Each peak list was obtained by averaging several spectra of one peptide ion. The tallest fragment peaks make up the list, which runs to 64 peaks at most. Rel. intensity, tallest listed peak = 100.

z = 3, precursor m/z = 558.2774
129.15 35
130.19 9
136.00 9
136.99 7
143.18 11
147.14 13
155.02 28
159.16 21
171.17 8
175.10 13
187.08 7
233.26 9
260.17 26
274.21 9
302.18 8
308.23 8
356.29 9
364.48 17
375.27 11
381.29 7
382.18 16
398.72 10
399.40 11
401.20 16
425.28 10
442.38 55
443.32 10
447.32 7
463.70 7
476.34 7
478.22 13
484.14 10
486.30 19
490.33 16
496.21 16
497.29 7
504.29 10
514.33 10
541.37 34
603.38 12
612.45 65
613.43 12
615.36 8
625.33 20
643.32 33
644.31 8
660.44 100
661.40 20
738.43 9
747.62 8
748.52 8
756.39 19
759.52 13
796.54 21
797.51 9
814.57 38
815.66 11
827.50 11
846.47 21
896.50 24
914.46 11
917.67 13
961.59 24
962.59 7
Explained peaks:
ion	m/z
y1-H2O	129.15
y1	147.14
y2	260.17
y5²⁺	302.18
y3	375.27
b3	382.18
b4-H2O	478.22
y4	490.33
b4	496.21
b4 M+1	497.29
y5	603.38
b5-H2O	625.33
b5	643.32
b5 M+1	644.31
y6	660.44
y6 M+1	661.40
b6	756.39
y7	759.52
b7	827.50
y8	846.47
b8	914.46
y9	917.67
Best candidate: EN[+0.9840]HNFLASVGLDDLK
Estimated probability: 75%
Lower-ranked matches: ENHN[+0.9840]FLASVGLDDLK (prob. 25%)

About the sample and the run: The sample comes from Zea mays. The fragmentation method was HCD. The fragment scans are low resolution (about ±0.5 m/z).